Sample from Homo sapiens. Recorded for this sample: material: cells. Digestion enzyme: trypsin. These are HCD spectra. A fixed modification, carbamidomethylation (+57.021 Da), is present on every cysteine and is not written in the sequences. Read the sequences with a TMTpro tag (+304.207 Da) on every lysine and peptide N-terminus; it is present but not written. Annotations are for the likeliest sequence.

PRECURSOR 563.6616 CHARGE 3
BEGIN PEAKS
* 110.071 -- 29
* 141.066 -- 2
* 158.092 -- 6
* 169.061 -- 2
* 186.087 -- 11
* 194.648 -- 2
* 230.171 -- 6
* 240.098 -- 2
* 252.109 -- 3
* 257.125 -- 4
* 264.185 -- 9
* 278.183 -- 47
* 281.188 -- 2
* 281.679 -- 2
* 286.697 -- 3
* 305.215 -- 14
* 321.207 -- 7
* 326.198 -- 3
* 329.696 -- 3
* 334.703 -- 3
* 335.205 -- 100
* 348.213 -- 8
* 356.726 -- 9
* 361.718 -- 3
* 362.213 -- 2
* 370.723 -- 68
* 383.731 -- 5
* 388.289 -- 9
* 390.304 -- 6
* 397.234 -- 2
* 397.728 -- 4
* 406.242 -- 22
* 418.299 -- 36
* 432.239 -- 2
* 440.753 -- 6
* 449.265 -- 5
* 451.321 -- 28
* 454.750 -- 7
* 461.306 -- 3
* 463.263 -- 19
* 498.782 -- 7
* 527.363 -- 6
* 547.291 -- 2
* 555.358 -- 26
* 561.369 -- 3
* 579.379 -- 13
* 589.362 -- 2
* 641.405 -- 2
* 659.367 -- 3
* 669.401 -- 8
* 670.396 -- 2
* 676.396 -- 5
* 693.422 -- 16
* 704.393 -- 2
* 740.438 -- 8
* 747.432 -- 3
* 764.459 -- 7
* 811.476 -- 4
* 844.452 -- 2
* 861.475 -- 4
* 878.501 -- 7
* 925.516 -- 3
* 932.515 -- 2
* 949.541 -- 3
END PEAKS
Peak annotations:
110.07,Imm-H
158.09,int NA-CO
186.09,int NA
252.11,int HN
257.13,int NAA
278.18,b2(2+)
281.68,y2-NH3(2+)
305.22,whole tag
326.20,b3-H2O(2+)
335.21,b3(2+)
361.72,b4-H2O(2+)
362.21,b4-NH3(2+)
370.72,b4(2+)
390.30,a1
397.23,b5-H2O(2+)
397.73,b5-NH3(2+)
406.24,b5(2+)
418.30,b1
451.32,y1
454.75,b6-NH3(2+)
463.26,b6(2+)
498.78,b7(2+)
527.36,a2
547.29,b8-NH3(2+)
555.36,b2
561.37,y2-H2O
579.38,y2
641.41,a3
669.40,b3
676.40,y3-NH3
693.42,y3
740.44,b4
747.43,y4-NH3
764.46,y4
811.48,b5
861.48,y5-NH3
878.50,y5
925.52,b6
932.52,y6-NH3
949.54,y6
Candidate sequences:
1. LHNAANANQK | firm, 99%
Mods: only the fixed ones
Theoretical neutral mass: 1687.9615 Da
Mass error: +0.9 ppm
Matched intensity: 85%
Cleavages seen: 9 of 9
Order taken from the database: none